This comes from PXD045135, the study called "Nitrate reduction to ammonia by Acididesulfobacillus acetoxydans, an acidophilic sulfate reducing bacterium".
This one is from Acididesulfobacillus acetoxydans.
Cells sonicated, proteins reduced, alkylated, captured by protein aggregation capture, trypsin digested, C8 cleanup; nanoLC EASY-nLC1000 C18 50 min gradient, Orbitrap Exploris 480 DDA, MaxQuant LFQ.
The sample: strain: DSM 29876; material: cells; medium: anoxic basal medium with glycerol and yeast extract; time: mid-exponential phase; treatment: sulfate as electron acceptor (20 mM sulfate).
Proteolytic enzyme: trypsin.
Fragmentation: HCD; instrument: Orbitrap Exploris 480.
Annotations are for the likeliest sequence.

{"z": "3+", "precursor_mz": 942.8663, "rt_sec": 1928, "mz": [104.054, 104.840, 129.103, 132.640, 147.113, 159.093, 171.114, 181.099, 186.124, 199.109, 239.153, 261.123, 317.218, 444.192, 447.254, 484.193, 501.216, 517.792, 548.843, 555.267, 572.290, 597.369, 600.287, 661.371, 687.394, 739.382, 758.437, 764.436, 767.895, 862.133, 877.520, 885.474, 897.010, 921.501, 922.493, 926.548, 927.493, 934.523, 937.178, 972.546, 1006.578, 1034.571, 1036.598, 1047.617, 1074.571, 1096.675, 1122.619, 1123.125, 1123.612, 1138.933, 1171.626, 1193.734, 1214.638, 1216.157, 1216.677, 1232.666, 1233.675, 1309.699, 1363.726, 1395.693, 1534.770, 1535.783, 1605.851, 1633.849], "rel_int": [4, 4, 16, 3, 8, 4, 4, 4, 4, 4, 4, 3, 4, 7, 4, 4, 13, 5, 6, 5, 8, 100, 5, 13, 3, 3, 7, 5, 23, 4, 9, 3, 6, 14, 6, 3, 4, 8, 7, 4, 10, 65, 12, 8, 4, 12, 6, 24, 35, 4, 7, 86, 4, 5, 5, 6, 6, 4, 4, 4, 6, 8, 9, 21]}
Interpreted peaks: 147.113 = y1 +K, 317.218 = y3 +GL, 758.437 = y7, 1096.675 = y10 +PLK, 548.843 = y10++, 1193.734 = y11 +P, 597.369 = y11++, 897.010 = y17++, 661.371 = b5, 921.501 = b7 +PY, 1034.571 = b8 +I, 517.792 = b8++, 1232.666 = b10 +PT, 1363.726 = b11 +M, 739.382 = b12++ +N, 1534.770 = b13 +G, 767.895 = b13++, 1633.849 = b14 +V, 129.103 = y1-H2O, 1006.578 = a8, 1605.851 = a14, 937.178 = precursor-NH3+++, 171.114 = IG internal, 181.099 = PT-H2O internal, 199.109 = PT internal, 261.123 = PY internal, 444.192 = PTMN internal, 501.216 = PTMNG internal, 600.287 = PTMNGV internal, 104.054 = M immonium, 1233.675 = b10 isotope, 1535.783 = b13 isotope
ID: YVRLEPYIPTMNGVPPLKAQEIGLK
Assignment confidence: 99%
Competing matches: none found
PTMs: none; Molecular formula: C131H212N32O35S; Calculated mass: 2825.5514 Da; Mass error: +9.1 ppm; Intensity explained: 70%; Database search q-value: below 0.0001; Organism: Acididesulfobacillus acetoxydans; Precursor neutral mass: 2825.577 Da; Stretches of unproven order: Y1-E5, P6-Y7, P9-T10, P16-K18, A19-I22, G23-L24